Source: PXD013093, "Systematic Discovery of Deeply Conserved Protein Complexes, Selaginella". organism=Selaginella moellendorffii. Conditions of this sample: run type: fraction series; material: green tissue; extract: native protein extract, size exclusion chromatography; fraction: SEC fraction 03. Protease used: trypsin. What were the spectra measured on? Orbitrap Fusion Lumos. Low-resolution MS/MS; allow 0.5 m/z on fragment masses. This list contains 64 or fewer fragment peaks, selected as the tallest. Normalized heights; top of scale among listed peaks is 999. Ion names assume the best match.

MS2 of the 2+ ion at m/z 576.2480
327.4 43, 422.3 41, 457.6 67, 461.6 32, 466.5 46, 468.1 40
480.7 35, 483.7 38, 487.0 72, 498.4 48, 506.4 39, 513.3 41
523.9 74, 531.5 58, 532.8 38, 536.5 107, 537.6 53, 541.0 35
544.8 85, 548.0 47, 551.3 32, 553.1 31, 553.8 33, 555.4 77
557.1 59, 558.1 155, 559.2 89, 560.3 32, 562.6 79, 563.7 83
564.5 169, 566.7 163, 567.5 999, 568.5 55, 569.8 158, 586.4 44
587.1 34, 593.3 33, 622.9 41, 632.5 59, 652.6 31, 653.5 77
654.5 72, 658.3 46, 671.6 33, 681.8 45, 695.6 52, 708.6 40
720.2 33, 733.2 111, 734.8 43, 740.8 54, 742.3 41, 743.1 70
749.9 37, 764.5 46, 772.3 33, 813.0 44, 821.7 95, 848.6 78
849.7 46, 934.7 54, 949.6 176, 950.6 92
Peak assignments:
| m/z | ion |
|---|---|
| 586.4 | y4 |
| 848.6 | y6 +DF |
| 949.6 | y7 +T |
| 695.6 | b6 |
| 567.5 | parent-H2O(2+) |
| 849.7 | y6 13C |
| 950.6 | y7 13C |
Proposed peptide: SDTDFEFYK, confident
Modifications: none; Formula: C53H70N10O19; Theoretical neutral mass: 1150.4819 Da; Mass error: -0.4 ppm; Bonds covered: 4 of 8; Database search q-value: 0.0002; Order not shown by the fragments: S1-D2, D4-F5, F7-K9